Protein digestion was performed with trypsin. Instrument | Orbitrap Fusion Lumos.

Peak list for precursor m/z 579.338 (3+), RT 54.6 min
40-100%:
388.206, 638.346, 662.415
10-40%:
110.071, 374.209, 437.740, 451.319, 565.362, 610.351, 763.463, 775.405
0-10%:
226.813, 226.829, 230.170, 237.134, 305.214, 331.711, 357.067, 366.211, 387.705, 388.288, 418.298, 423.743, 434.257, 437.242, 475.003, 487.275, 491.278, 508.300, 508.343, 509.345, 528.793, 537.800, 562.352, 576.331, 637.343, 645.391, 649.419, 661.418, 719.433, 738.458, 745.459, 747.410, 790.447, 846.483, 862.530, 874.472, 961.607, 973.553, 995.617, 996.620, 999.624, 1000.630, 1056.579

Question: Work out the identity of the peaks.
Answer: y1 +K[+304.2071] = 451.319, y2 +N = 565.362, y3 +P = 662.415, y3^2 = 331.711, y4 +T = 763.463, y5 +V = 862.530, y6 +V = 961.607, b1 +[+304.2071]-E = 434.257, b2 +G = 491.278, b3 +F = 638.346, b4 +H = 775.405, b4^2 = 388.206, b5 +V = 874.472, b5^2 = 437.740, b6^2 +V = 487.275, b7^2 +T = 537.800, y3-17 = 645.391, y4-18 = 745.459, b7-18 = 1056.579, b7-18^2 = 528.793, a3 = 610.351, a4 = 747.410, a5 = 846.483, HV internal = 237.134, immonium H = 110.071, intact tag = 305.214

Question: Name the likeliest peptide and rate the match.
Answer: [+304.2071]-EGFHVVTPNK[+304.2071]
Match probability: 99%

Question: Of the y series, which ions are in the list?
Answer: y1, y2, y3, y4, y5 and y6.

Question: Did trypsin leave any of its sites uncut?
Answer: No missed cleavages.

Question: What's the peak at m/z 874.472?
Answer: The signal at m/z 874.472 corresponds to b5, namely the first 5 residues (EGFHV), charge 1+.